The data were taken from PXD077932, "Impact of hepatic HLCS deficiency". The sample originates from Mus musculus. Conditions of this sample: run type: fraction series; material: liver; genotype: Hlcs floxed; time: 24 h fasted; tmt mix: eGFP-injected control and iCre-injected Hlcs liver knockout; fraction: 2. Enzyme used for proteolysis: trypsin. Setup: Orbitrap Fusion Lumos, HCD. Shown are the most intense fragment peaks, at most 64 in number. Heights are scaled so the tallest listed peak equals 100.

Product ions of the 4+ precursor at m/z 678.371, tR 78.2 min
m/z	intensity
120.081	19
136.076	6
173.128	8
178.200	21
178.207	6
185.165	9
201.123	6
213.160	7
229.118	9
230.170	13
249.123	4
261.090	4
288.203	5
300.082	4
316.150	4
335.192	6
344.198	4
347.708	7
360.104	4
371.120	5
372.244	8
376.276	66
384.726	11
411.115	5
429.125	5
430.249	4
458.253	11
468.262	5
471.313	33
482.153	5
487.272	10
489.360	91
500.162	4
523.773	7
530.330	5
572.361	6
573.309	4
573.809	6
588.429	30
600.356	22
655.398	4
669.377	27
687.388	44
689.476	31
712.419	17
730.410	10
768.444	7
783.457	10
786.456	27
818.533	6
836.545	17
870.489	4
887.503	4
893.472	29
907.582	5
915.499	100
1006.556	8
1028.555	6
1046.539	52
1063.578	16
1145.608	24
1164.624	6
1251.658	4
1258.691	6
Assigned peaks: F immonium 120.081, IS-CO internal 173.128, VI-CO internal 185.165, IS internal 201.123, VI internal 213.160, VE internal 229.118, intact tag 230.170, FT internal 249.123, EM internal 261.090, SVE internal 316.150, MVI internal 344.198, EDD internal 360.104, y1 376.276, b2 430.249, b3 487.272, y2 489.360, a4 572.361, y3 588.429, b4 600.356, b5-H2O 669.377, b5 687.388, y4 689.476, b6-H2O 768.444, b6 786.456, y5-H2O 818.533, y5 836.545, a7 887.503, y6 907.582, b7 915.499, b8 1046.539, b9 1145.608, b10 1258.691
Proposed peptide: (tmt)-AEGISVEMVIVEDDSAFTVLK(tmt) (prob. 0.99)
Modified residues: a TMT 6/10/11-plex tag on the N-terminus and a TMT 6/10/11-plex tag on K21 | Cleavages seen: 15 of 20 | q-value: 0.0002 | From protein: Triokinase/FMN cyclase (Tkfc, Q8VC30) | Location: 127-147 | Residues whose order the peaks leave open: A1-E2, V11-S15